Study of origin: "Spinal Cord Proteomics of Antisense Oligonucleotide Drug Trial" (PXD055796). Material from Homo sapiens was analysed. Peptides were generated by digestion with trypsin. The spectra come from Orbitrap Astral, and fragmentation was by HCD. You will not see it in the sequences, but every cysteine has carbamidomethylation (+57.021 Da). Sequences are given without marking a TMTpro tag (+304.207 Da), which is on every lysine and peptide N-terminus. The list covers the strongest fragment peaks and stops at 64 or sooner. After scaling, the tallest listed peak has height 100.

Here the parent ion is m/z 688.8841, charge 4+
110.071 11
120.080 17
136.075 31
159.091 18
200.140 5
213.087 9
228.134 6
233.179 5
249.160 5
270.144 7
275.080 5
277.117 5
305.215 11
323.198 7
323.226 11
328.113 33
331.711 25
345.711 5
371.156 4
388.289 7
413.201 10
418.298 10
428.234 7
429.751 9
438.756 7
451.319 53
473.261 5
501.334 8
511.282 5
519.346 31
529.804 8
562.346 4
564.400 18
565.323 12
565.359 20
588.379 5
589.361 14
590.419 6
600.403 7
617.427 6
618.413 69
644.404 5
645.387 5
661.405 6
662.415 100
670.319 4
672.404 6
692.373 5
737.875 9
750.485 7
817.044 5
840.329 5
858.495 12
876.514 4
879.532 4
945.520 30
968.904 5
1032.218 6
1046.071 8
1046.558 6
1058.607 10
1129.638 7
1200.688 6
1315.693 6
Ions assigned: 451.32 [y1], 565.36 [y2], 662.42 [y3], 331.71 [y3(2+)], 418.30 [b1], 519.35 [b2], 618.41 [b3], 945.52 [b6], 1058.61 [b7], 1129.64 [b8], 1200.69 [b9], 644.40 [y3-18], 645.39 [y3-17], 323.20 [y3-17(2+)], 501.33 [b2-18], 600.40 [b3-18], 590.42 [a3], 200.14 [internal LN-28], 213.09 [internal PD], 228.13 [internal LN], 275.08 [internal NC], 328.11 [internal PDD], 413.20 [internal TVPD], 136.08 [immonium Y], 305.22 [tag ion]
Interpretation: LTVPDDIAANCIYLNIPNK
Reliability: very high, 99%
PTMs: only the fixed ones
Calculated mass: 2751.5126 Da
Error: -1.9 ppm
Organism: Homo sapiens
Neutral mass: 2751.507 Da
Order not fixed by the main ion series: P4-D6, N10-I16